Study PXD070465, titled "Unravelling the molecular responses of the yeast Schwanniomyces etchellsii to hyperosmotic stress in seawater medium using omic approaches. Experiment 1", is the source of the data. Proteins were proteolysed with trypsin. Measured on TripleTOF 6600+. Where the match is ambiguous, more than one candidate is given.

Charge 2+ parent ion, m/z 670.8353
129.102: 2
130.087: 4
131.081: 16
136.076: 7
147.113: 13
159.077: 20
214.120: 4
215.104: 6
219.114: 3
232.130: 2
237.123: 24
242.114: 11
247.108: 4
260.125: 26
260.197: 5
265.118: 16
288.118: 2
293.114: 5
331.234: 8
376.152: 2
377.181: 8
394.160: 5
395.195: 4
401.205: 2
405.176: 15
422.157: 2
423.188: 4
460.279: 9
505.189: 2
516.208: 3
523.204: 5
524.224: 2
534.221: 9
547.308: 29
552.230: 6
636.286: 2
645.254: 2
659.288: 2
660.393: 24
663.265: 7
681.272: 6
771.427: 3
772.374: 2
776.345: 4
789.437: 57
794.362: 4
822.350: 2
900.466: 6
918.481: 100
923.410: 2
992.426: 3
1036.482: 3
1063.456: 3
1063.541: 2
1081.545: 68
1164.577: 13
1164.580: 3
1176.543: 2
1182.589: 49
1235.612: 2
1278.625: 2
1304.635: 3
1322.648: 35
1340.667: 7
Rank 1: SATYEEISEAIK (firm)
Molecular formula: C58H93N13O23; Intensity explained: 88%; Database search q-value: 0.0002; Measured neutral mass: 1339.656 Da
Ions assigned:
  129.102 y(1)-H2O
  130.087 y(1)-NH3
  131.081 a(2)
  136.076 imm(Y)
  147.113 y(1)
  159.077 b(2)
  232.130 a(3)
  237.123 TY-CO internal
  242.114 b(3)-H2O
  247.108 TY-H2O internal
  260.125 b(3)
  260.197 y(2)
  265.118 TY internal
  288.118 SEA internal
  293.114 YE internal
  331.234 y(3)
  376.152 TYE-H2O internal
  394.160 TYE internal
  395.195 a(4)
  401.205 ISEA internal
  405.176 b(4)-H2O
  422.157 YEE internal
  423.188 b(4)
  460.279 y(4)
  523.204 TYEE internal
  534.221 b(5)-H2O
  547.308 y(5)
  552.230 b(5)
  660.393 y(6)
  663.265 b(6)-H2O
  681.272 b(6)
  771.427 y(7)-H2O
  776.345 b(7)-H2O
  789.437 y(7)
  794.362 b(7)
  900.466 y(8)-H2O
  918.481 y(8)
  992.426 b(9)-H2O
  1063.456 b(10)-H2O
  1063.541 y(9)-H2O
  1081.545 y(9)
  1164.577 y(10)-H2O
  1176.543 b(11)-H2O
  1182.589 y(10)
  1235.612 y(11)-H2O
  1340.667 precursor